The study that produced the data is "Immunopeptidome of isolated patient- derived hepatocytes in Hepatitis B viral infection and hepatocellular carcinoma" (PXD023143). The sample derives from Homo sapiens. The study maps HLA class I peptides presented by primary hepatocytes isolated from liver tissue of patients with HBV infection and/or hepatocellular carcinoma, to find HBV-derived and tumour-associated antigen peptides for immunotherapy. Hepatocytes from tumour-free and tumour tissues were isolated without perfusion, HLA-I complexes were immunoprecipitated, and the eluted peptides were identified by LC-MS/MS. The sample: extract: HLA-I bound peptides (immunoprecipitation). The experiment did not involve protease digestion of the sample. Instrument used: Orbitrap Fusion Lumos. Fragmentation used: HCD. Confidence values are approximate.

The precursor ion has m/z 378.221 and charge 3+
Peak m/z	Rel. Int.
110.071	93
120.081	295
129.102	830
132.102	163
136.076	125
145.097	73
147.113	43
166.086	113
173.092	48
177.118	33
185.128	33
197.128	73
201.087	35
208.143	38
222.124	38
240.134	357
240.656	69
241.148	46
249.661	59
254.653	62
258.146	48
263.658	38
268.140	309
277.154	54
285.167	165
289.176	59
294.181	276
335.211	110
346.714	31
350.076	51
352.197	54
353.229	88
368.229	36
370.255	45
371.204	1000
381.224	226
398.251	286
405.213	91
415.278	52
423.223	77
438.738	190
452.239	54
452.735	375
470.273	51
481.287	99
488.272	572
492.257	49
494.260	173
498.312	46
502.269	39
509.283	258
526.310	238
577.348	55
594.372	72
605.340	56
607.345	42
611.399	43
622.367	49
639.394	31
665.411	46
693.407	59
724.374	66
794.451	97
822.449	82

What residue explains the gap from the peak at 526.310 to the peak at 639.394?
Subtraction gives 113.084, which matches the residue mass of leucine or isoleucine (L/I) (113.084).

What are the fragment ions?
166.086 y1+ +F; 294.181 y2+ +K; 423.223 y3+ +E; 494.260 y4+ +A; 607.345 y5+ +L; 285.167 b2+ +QR; 398.251 b3+ +I; 526.310 b4+ +Q; 263.658 b4++; 639.394 b5+ +L; 277.154 y2-NH3+; 405.213 y3-H2O+; 268.140 b2-NH3+; 381.224 b3-NH3+; 509.283 b4-NH3+; 254.653 b4-H2O++; 622.367 b5-NH3+; 693.407 b6-NH3+; 346.714 b6-H2O++; 822.449 b7-NH3+; 370.255 a3+; 498.312 a4+; 611.399 a5+; 120.081 immonium F

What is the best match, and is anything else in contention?
QRIQLAEKF
Assignment confidence: very high